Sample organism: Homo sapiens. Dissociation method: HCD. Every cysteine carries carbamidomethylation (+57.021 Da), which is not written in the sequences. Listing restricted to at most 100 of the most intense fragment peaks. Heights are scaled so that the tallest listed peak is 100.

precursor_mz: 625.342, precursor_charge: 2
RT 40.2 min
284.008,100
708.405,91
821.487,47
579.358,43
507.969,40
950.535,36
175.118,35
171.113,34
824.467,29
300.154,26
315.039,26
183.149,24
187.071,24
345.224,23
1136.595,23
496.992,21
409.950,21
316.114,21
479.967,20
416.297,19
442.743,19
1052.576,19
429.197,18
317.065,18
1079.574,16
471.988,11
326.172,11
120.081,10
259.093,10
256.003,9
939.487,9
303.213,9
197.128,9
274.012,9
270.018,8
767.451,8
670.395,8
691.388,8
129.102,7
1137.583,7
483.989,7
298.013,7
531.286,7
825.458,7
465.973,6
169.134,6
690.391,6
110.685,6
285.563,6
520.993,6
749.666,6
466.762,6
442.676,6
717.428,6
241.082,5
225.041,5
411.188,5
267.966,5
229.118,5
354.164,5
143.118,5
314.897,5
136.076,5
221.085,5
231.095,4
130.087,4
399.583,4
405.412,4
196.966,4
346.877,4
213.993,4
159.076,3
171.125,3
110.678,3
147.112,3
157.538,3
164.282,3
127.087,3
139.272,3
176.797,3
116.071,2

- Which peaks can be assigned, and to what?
  136.076 immonium Y
143.118 a2
171.113 b2
175.118 y1
300.154 b3
303.213 y2
316.114 internal-GEE
411.188 b4-H2O
416.297 y3
429.197 b4
466.762 y7-H2O 2+
531.286 y8-H2O 2+
579.358 y4
690.391 y5-H2O
708.405 y5
821.487 y6
950.535 y7
1079.574 y8
1136.595 y9

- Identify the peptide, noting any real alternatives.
  LGEEIEYLKR (99%)

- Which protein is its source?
  Outer kinetochore KNL1 complex subunit KNL1 (KNL1, Q8NG31), residues 2239 to 2248.

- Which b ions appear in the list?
  b2, b3 and b4.

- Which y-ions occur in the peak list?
  y1, y2, y3, y4, y5, y6, y7, y8 and y9.

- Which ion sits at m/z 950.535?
  What appears at m/z 950.535 is y7, namely the last 7 residues (EIEYLKR), charge 1+.